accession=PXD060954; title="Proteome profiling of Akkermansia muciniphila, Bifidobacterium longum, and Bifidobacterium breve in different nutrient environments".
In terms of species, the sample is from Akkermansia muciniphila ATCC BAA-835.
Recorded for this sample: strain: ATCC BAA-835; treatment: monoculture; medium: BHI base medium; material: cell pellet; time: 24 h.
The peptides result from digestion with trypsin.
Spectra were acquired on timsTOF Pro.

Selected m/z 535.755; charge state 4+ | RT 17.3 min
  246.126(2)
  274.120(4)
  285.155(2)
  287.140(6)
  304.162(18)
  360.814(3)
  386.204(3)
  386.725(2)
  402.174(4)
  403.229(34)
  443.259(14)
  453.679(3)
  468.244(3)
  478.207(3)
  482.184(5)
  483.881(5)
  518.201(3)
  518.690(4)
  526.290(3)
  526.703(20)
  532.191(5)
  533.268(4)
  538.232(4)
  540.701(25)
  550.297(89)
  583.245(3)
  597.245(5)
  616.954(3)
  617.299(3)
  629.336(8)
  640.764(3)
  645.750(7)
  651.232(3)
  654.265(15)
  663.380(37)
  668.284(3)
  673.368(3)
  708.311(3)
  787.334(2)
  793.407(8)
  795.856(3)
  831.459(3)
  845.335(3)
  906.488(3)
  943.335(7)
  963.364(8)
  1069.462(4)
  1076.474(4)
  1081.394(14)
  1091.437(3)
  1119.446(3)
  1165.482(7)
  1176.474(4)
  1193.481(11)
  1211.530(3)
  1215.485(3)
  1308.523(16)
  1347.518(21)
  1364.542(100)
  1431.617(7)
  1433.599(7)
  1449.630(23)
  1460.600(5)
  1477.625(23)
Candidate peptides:
1. C[+57.0215]LQHEC[+57.0215]DHLNGILFVER: very strong
PTMs: carbamidomethylation on C1 and carbamidomethylation on C6
Monoisotopic mass: 2138.9990 Da
Bonds covered: 12 of 16
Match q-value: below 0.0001
Organism: Akkermansia muciniphila
Measured neutral mass: 2138.991 Da
Order not fixed by the main ion series: C1-L2, H4-E5, C6-D7, E16-R17
Fragment matches: 246.126 = a2, 274.120 = b2, 285.155 = internal LNG, 304.162 = y2, 386.204 = y3-NH3, 402.174 = b3, 403.229 = y3, 532.191 = b8-NH3++, 533.268 = y4-NH3, 540.701 = b8++, 550.297 = y4, 597.245 = b9++, 645.750 = b10-NH3++, 654.265 = b10++, 663.380 = y5, 668.284 = b5, 795.856 = b13++, 943.335 = b7, 1165.482 = a9, 1193.481 = b9, 1347.518 = b11-NH3, 1364.542 = b11, 1449.630 = a12, 1460.600 = b12-NH3, 1477.625 = b12